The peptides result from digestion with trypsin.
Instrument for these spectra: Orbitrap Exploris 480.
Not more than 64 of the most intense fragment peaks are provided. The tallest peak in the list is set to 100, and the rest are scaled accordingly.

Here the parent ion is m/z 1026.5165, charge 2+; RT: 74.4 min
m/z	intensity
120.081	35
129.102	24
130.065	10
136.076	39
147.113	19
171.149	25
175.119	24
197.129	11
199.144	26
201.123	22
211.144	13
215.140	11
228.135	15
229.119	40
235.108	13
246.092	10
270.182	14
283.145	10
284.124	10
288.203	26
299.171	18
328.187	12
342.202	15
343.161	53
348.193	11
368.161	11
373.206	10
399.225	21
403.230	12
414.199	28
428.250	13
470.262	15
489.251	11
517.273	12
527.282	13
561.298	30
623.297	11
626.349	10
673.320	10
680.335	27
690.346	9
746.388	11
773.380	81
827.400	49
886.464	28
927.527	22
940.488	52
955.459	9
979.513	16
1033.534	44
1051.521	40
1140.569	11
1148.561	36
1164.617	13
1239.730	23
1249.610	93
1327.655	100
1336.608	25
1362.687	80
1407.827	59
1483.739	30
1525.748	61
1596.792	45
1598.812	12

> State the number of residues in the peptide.
18 residues.

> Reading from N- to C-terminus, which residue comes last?
R (arginine).

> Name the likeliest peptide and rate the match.
  IDNIAYLTDFLPDTEVGR | 99%

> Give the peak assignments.
175.119 y1, 561.298 y5, 773.380 y7, 886.464 y8, 1033.534 y9, 517.273 y9^2, 1148.561 y10, 1249.610 y11, 1362.687 y12, 1525.748 y13, 1596.792 y14, 229.119 b2, 343.161 b3, 527.282 b5, 690.346 b6, 673.320 b6-17, 201.123 a2, 197.129 internal LT-18, 211.144 internal LP, 215.140 internal LT, 228.135 internal NI, 235.108 internal AY, 299.171 internal NIA, 348.193 internal IAY, 414.199 internal DNIA, 120.081 Imm-F, 136.076 Imm-Y
Probable second peptide in the scan: DVLAAVGVPLIVAGC[+57.0215]EDPEK [z=2] - 147.113 y1, 328.187 b3, 373.206 y3, 399.225 b4, 470.262 b5, 626.349 b7, 1327.655 y12, 1483.739 y14